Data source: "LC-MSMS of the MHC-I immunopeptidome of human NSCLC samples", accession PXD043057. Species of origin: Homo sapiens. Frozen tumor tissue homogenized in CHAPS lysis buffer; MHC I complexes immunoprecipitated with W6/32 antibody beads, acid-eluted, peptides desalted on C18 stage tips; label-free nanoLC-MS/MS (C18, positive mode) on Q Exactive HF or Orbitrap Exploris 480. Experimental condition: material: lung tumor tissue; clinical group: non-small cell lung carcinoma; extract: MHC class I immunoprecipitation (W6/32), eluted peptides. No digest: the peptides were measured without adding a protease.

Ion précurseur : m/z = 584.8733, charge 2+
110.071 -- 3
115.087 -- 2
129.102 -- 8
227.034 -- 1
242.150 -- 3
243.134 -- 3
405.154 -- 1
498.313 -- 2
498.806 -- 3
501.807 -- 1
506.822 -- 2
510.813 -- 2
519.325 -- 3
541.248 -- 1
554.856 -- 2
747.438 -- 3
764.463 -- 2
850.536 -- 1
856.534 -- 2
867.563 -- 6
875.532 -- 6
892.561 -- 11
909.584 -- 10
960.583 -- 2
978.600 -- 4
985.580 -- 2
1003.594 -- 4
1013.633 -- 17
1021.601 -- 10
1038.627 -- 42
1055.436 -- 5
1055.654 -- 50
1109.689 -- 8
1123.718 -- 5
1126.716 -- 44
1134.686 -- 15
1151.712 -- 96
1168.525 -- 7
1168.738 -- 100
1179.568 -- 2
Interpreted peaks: y7+ 856.534 | y8++ +R 506.822 | b7+ 909.584 | b8++ +Q 519.325 | y2-H2O+ 242.150 | y2-NH3+ 243.134 | y8-NH3++ 498.313 | b6-NH3+ 764.463 | b7-NH3+ 892.561 | b8-NH3++ 510.813 | p+ 1168.738
Proposed peptide: RRRQLAKQL
Conf.: strong
Molecular formula: C49H93N21O12
Calculated monoisotopic mass: 1167.7313 Da
Mass error: +0.7 ppm
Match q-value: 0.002
Protein's organism: Homo sapiens